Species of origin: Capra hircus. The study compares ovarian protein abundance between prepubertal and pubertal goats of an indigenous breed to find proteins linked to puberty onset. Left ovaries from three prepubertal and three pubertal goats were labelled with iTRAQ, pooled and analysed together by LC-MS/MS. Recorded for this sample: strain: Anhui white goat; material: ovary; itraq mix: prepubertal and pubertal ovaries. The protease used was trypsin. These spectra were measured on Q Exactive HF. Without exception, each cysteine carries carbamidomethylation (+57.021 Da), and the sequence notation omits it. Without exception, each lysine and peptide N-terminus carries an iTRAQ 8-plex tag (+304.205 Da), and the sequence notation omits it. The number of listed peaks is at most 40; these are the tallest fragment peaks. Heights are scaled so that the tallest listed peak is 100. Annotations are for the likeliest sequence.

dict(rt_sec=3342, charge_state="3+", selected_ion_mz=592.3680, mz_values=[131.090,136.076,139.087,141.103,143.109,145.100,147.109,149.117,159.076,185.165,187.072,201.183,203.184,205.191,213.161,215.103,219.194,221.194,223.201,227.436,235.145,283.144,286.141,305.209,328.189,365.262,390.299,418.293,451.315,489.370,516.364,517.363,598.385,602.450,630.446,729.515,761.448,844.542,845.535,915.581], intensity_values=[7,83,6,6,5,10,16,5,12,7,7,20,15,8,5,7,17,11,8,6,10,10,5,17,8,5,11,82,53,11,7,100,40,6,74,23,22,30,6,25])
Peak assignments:
y1 +K	451.315
y2 +F	598.385
b1 +I	418.293
b2 +V	517.363
b3 +L	630.446
b4 +V	729.515
a1	390.299
a2	489.370
a3	602.450
internal VL-28	185.165
internal VL	213.161
whole tag	305.209
ID: IVLVTEAFFK (confidence 0.80); alternatively LVLVNAVYFK isolated at M+1 (confidence 0.20)
The fragments do not clearly separate these candidates.
Precursor neutral mass: 1774.082 Da